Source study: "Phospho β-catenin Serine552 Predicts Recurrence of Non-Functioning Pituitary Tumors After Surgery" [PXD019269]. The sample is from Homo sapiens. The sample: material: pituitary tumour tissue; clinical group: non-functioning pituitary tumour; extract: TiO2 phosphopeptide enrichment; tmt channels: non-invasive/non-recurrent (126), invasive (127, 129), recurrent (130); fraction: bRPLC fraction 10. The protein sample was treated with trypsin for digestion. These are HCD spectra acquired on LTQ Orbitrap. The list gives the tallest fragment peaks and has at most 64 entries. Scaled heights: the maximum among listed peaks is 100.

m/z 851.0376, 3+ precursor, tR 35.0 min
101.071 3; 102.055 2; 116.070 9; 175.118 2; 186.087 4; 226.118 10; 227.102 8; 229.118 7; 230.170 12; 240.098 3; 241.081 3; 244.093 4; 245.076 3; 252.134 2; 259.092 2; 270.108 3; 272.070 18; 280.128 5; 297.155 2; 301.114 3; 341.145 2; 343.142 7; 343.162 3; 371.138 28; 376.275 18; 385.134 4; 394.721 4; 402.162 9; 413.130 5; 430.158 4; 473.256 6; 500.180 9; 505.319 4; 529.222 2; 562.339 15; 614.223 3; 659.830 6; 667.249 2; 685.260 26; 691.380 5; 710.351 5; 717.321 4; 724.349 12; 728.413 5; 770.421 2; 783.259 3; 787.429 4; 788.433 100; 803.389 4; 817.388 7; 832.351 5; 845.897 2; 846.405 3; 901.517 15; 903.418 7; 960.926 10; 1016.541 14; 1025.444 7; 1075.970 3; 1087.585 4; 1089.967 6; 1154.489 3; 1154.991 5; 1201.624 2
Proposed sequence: (tmt)-GADEDDEK(tmt)EWGDDEEEQP
Certainty: confident
Not ruled out: none close
Mods: a TMT 6/10/11-plex tag on the N-terminus and a TMT 6/10/11-plex tag on K8; Calculated monoisotopic mass: 2550.0924 Da; Error: -0.5 ppm; Bond coverage: 13 of 17; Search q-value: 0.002; Protein match: Spliceosome associated factor 3, U4/U6 recycling protein (SART3, Q15020); Protein positions: 624-641; Protein's organism: Homo sapiens
Labelled peaks:
- y1 +P, 116.070
- b3 +(tmt)-GAD, 473.256
- b5 +ED, 717.321
- b6 +D, 832.351
- b8^2+ +EK(tmt), 659.830
- b9^2+ +E, 724.349
- b10^2+ +W, 817.388
- b11^2+ +G, 845.897
- b12^2+ +D, 903.418
- b13^2+ +D, 960.926
- b14^2+ +E, 1025.444
- b15^2+ +E, 1089.967
- b16^2+ +E, 1154.489
- y2-H2O, 226.118
- y2-NH3, 227.102
- y5-NH3, 614.223
- imm. Q, 101.071
- imm. E, 102.055
- cleaved tag, 230.170
- b11^2+ isotope, 846.405
- b16^2+ isotope, 1154.991